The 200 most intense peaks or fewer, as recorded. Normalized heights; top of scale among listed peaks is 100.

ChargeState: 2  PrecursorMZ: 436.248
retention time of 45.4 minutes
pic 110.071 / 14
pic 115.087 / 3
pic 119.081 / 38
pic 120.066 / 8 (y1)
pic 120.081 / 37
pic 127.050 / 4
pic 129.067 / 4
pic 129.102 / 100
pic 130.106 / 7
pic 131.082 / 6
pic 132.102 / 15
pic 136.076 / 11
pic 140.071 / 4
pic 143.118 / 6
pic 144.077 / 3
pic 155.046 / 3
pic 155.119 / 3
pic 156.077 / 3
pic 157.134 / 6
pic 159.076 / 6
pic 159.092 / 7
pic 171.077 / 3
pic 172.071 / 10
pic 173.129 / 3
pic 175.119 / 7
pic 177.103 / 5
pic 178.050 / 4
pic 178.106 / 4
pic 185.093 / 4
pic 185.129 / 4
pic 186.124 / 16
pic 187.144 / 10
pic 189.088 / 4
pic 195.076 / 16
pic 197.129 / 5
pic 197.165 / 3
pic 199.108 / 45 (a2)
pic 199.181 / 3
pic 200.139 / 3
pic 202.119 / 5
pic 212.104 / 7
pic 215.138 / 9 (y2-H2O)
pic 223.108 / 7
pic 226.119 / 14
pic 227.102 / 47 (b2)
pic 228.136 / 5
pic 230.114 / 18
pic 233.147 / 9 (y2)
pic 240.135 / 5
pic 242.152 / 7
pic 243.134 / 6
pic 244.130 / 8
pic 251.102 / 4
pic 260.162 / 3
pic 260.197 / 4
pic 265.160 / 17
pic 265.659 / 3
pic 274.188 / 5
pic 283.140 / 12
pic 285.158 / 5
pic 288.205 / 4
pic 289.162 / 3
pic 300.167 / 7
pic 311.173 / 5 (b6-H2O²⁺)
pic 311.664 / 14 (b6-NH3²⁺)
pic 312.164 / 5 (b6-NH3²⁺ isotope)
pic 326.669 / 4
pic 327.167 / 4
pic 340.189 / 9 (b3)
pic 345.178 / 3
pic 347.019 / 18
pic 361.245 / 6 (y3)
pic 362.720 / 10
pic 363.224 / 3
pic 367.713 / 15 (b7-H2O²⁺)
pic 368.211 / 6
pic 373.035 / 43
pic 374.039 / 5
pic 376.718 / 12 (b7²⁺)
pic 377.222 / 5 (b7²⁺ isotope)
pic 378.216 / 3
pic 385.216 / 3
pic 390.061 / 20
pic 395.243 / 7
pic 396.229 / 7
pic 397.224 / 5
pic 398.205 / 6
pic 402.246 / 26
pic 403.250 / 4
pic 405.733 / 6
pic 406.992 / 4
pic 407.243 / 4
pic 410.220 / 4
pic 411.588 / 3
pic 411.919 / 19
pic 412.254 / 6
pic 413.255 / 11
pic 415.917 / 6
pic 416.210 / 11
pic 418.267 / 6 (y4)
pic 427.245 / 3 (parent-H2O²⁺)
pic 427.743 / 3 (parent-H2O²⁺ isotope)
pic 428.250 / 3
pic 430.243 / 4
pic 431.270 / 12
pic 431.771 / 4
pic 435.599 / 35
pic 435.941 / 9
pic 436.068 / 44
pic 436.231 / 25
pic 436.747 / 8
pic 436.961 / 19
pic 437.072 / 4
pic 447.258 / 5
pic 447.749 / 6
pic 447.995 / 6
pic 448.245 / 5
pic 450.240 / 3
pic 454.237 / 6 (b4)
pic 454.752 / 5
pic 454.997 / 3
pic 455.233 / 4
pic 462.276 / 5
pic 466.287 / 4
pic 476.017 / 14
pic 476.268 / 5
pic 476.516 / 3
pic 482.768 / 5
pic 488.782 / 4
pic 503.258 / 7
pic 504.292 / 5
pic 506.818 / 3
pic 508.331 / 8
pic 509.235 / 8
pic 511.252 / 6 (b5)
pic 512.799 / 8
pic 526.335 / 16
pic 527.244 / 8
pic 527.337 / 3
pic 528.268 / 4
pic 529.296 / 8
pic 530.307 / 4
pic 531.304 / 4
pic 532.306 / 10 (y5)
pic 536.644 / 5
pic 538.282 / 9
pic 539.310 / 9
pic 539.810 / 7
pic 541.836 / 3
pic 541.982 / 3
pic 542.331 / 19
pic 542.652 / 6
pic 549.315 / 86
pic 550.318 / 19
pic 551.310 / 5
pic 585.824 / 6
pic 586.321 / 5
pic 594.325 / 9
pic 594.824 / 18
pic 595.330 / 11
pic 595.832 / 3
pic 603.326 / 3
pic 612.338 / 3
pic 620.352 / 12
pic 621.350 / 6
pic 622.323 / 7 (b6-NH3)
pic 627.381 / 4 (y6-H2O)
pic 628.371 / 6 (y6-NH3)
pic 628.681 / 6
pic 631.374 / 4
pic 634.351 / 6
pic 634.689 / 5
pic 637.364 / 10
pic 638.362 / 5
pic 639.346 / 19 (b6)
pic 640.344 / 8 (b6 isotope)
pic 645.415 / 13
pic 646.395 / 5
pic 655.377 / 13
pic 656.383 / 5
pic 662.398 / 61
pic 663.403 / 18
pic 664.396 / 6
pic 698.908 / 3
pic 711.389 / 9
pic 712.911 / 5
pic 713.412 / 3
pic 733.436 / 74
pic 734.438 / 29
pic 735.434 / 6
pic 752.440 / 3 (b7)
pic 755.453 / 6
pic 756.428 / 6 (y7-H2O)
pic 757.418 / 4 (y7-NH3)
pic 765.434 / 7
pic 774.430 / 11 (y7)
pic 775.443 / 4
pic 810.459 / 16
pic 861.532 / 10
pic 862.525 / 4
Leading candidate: PELNGKLT
Probability: 0.99
Alternatives: none
Formula: C38H66N10O13
Monoisotopic mass: 870.4811 Da
Explained intensity: 15%
Cleavages seen: 7 of 7
Precursor neutral mass: 870.481 Da
Order not shown by the fragments: none
Probable co-eluting peptide: TQTDKALFNRL (3+, m/z 436.24): 132.102 = y1 | 230.114 = b2 | 288.205 = y2 | 402.246 = y3 | 549.315 = y4 | 662.398 = y5 | 733.436 = y6 | 861.532 = y7

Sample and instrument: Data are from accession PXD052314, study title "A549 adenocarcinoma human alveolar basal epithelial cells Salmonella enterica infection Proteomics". Species in the dataset: Escherichia coli and Homo sapiens. The study asks whether proteasome-derived peptides act as antimicrobial defense peptides and how proteasome composition changes during bacterial infection. A549 lung epithelial cells were infected with Salmonella enterica for 1 or 4 hours in triplicate and analysed by whole-cell shotgun proteomics, peptidomics of proteasome-derived peptides (MAPP) and proteasome pull-down proteomics. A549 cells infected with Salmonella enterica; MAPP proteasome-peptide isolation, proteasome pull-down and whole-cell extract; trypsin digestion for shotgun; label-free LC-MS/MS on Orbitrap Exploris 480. These are peptides measured without any protease digest. Tandem mass spectra were obtained on Orbitrap Exploris 480 by means of HCD fragmentation.